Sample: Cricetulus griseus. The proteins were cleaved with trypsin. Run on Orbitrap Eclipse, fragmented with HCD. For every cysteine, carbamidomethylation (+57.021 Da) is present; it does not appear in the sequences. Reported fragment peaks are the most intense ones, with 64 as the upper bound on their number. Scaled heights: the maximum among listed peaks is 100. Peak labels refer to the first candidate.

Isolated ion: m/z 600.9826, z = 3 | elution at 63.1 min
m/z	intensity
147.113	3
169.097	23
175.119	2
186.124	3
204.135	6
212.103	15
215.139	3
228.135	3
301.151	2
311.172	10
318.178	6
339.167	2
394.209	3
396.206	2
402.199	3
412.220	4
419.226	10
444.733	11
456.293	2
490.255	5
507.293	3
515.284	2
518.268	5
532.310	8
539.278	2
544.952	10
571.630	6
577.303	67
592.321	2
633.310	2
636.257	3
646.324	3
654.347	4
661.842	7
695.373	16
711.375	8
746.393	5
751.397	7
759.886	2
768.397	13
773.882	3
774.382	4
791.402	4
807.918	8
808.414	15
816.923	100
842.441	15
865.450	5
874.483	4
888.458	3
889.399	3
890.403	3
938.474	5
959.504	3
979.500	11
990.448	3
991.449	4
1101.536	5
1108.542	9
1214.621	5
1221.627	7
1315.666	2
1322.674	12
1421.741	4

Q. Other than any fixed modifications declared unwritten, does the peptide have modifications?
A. No modification to report.

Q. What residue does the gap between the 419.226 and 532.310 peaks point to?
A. The gap amounts to 113.084; the matching residue is leucine or isoleucine (L/I) at residue mass 113.084.

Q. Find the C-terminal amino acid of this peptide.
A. That is lysine (K).

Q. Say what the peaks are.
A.
147.113: y1 +K
204.135: y2 +G
318.178: y3 +N
419.226: y4 +T
532.310: y5 +L
695.373: y6 +Y
842.441: y7 +F
979.500: y8 +H
490.255: y8^2+
1108.542: y9 +E
1221.627: y10 +L
1322.674: y11 +T
661.842: y11^2+
1421.741: y12 +V
711.375: y12^2+
768.397: y13^2+ +N
816.923: y14^2+ +P
544.952: y14^3+
865.450: y15^2+ +P
577.303: y15^3+
169.097: b2 +AP
959.504: b9
186.124: y2-H2O
301.151: y3-NH3
402.199: y4-NH3
515.284: y5-NH3
759.886: y13-NH3^2+
807.918: y14-H2O^2+
808.414: y14-NH3^2+
212.103: internal PN
215.139: internal TL
311.172: internal PNV
412.220: internal PNVT
654.347: internal PNVTLE

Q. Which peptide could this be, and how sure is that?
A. APPNVTLEHFYLTNGK (0.99)